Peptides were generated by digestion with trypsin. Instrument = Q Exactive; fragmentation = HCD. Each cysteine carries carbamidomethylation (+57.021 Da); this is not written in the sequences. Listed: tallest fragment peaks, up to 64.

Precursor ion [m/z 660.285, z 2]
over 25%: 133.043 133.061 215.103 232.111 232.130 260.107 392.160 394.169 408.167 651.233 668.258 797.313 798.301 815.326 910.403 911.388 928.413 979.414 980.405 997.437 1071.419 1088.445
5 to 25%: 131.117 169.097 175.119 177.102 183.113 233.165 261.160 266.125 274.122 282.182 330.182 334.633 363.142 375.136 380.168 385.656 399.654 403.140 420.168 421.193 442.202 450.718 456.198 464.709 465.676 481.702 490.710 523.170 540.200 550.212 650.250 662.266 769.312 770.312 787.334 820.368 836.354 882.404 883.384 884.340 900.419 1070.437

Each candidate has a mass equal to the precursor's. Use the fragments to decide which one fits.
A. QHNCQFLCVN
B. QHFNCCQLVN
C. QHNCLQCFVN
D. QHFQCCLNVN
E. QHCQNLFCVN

Best fit: A
Per candidate, the matched b and y ions number 13 for A, 4 for B, 6 for C, 4 for D and 9 for E.

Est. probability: 99%
Marked peaks: 133.061 = y1; 232.130 = y2; 392.160 = y3; 266.125 = b2; 380.168 = b3; 540.200 = b4; 668.258 = b5; 334.633 = b5 2+; 815.326 = b6; 408.167 = b6 2+; 928.413 = b7; 464.709 = b7 2+; 1088.445 = b8; 215.103 = y2-NH3; 375.136 = y3-NH3; 363.142 = b3-NH3; 523.170 = b4-NH3; 650.250 = b5-H2O; 651.233 = b5-NH3; 797.313 = b6-H2O; 798.301 = b6-NH3; 399.654 = b6-NH3 2+; 910.403 = b7-H2O; 911.388 = b7-NH3; 456.198 = b7-NH3 2+; 1070.437 = b8-H2O; 1071.419 = b8-NH3; 787.334 = a6; 900.419 = a7; 232.111 = internal-CV-CO; 233.165 = internal-FL-CO; 260.107 = internal-CV; 261.160 = internal-FL; 274.122 = internal-LC; 403.140 = internal-NCQ; 421.193 = internal-FLC; 550.212 = internal-NCQF; 133.043 = C(cam) immonium